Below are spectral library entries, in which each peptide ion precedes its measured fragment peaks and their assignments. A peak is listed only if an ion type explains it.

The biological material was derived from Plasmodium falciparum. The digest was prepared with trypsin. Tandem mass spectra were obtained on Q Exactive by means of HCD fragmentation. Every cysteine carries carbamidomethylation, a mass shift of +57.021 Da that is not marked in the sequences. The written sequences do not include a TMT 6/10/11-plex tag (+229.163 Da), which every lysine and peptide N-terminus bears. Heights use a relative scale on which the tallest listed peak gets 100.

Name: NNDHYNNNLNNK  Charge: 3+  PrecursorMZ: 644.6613
	{110.0716, 72} immonium H
	{136.0758, 53} immonium Y
	{229.0933, 5} internal-NN
	{230.1703, 69} whole tag
	{278.1134, 3} internal-YN
	{344.2133, 8} b1
	{347.1607, 4} b4-NH3^2
	{355.6744, 30} b4^2
	{376.2757, 25} y1
	{437.2058, 4} b5^2
	{458.2559, 7} b2
	{473.2926, 4} y2-NH3
	{490.3185, 20} y2
	{494.2274, 13} b6^2
	{551.2497, 4} b7^2
	{573.2833, 100} b3
	{587.3345, 6} y3-NH3
	{604.3618, 26} y3
	{682.3474, 9} a4
	{692.3303, 4} b4-H2O
	{710.3416, 37} b4
	{717.4450, 8} y4
	{873.4029, 4} b5
Conf.: near certain